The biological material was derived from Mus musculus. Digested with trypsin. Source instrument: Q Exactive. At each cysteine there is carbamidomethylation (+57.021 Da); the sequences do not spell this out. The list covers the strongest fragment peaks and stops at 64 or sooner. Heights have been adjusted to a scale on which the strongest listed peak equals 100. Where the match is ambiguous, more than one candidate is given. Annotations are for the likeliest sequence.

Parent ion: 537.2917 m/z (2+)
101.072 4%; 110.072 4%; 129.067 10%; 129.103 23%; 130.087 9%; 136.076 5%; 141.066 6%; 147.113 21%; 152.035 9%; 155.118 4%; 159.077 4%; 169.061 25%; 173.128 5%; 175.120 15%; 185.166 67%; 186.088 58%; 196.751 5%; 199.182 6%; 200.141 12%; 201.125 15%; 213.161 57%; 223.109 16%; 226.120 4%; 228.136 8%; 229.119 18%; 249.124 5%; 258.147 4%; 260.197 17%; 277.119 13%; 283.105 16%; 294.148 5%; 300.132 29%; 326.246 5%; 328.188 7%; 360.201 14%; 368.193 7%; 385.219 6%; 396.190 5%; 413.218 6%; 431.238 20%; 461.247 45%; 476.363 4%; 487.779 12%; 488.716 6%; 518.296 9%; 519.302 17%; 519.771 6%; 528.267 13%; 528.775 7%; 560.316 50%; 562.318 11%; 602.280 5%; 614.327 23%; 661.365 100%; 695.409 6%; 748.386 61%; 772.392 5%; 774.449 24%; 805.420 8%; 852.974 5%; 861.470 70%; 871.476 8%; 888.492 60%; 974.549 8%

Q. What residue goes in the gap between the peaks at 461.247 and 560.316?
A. The gap amounts to 99.069; the matching residue is valine (V) at residue mass 99.068.

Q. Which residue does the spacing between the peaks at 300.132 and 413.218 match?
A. The gap equals 113.086 and corresponds to leucine or isoleucine (L/I), which has a residue mass of 113.084.

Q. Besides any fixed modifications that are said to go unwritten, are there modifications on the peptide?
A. No.

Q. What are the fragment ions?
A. 175.120 y1 +R | 360.201 y3 +GQ | 461.247 y4 +T | 560.316 y5 +V | 661.365 y6 +T | 774.449 y7 +L | 888.492 y8 +N | 186.088 b2 +GQ | 300.132 b3 +N | 413.218 b4 +L | 871.476 y8-NH3 | 169.061 b2-NH3 | 283.105 b3-NH3 | 396.190 b4-NH3 | 385.219 a4 | 528.775 precursor-NH3 2+ | 141.066 internal-TG-H2O | 159.077 internal-TG | 173.128 internal-TV-CO | 200.141 internal-NL-CO | 201.125 internal-TV | 228.136 internal-NL | 258.147 internal-VTG | 101.072 imm. Q

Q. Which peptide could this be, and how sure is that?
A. GQNLTVTGQR
Estimated probability: 99%

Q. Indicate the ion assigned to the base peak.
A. Ion y6 is the peak at m/z 661.365: the last 6 residues (TVTGQR), charge 1+.

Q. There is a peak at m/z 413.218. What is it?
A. m/z 413.218: b4, the first 4 residues (GQNL), charge 1+.

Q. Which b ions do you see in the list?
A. b2, b3 and b4.